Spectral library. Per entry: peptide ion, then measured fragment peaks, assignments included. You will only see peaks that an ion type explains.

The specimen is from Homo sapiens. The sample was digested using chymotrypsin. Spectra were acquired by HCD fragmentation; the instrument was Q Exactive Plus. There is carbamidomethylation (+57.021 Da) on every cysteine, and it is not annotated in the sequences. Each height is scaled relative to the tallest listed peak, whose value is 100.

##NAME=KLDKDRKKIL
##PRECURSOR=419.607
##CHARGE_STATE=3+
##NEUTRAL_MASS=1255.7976
|m/z|Int.|annotation|
|---|---|---|
|132.102|25|y1|
|245.186|7|y2|
|329.241|7|y5^2|
|413.607|8|parent-18^3|
|413.931|100|parent-17^3|
|442.768|17|b7^2|
|450.803|18|y7^2|
|498.304|12|b8-17^2|
|499.312|23|y8-18^2|
|506.817|10|b8^2|
|508.316|34|y8^2|
|554.846|13|b9-17^2|
|556.344|9|y9-17^2|
|563.363|10|b9^2|
|564.859|69|y9^2|
|884.526|8|b7|
Certainty: 0.99

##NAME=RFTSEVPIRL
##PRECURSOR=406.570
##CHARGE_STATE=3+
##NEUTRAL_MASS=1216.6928
|m/z|Int.|annotation|
|---|---|---|
|102.055|17|imm(E)|
|120.081|45|imm(F)|
|132.102|22|y1|
|249.673|32|y4^2|
|288.202|7|y2|
|401.287|13|y3|
|474.245|10|b4-18|
|492.254|10|b4|
|498.338|100|y4|
|593.304|22|a5|
|621.297|79|b5|
Certainty: 0.99

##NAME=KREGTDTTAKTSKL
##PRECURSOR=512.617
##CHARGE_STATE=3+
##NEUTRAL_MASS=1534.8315
|m/z|Int.|annotation|
|---|---|---|
|132.102|57|y1|
|216.135|20|SK internal|
|260.197|18|y2|
|286.665|16|b5^2|
|344.175|60|b6^2|
|374.735|20|y7^2|
|385.695|31|b7-18^2|
|394.701|31|b7^2|
|425.258|47|y8^2|
|436.220|30|b8-18^2|
|445.281|19|KTSK internal|
|506.616|68|parent-18^3|
|506.947|100|parent-17^3|
|544.790|29|b10^2|
|576.375|34|y5|
|629.827|23|b12-18^2|
|638.832|28|b12^2|
|647.416|51|y6|
|687.345|76|b6|
|694.369|20|b13-17^2|
|702.873|57|b13^2|
|748.459|25|y7|
Certainty: 0.99